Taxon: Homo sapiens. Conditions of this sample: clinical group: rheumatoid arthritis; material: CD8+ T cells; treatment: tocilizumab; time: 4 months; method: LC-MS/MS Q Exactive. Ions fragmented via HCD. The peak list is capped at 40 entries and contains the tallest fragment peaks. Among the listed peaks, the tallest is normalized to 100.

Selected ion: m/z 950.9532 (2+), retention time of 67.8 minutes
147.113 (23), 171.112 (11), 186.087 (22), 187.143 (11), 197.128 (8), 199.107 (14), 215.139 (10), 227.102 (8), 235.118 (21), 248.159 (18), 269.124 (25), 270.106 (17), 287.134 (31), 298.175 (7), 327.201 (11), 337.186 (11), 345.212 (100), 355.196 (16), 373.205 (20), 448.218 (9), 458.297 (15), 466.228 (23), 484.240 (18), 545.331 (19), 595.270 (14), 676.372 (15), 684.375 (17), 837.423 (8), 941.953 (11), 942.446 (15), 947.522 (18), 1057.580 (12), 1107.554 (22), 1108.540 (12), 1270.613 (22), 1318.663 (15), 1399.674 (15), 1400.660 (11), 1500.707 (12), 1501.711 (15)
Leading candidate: QGTLTEYC(+57.02)GTLMSLPTK with an M+1 precursor (moderate, 75%); else Q(+0.98)GTLTEYC(+57.02)GTLMSLPTK (very weak, 15%)
A deamidated peptide is hard to tell from a heavier isotope of the unmodified one.
Precursor neutral mass: 1899.892 Da (M+1 peak)
Assigned peaks under the best match:
mz,ion
345.212,y3
287.134,b3
269.124,b3-H2O
147.113,y1
1107.554,y10
1270.613,y11
186.087,b2
373.205,internal GTLT
545.331,y5
248.159,y2
484.240,b5-NH3
947.522,y9
270.106,b3-NH3
458.297,y4
1501.711,y13 M+1
676.372,y6
199.107,internal PT
1500.707,y13
187.143,internal TL-CO
941.953,precursor-NH3++
171.112,internal PT-CO
327.201,y3-H2O
215.139,internal TL
197.128,internal TL-H2O
298.175,internal SLP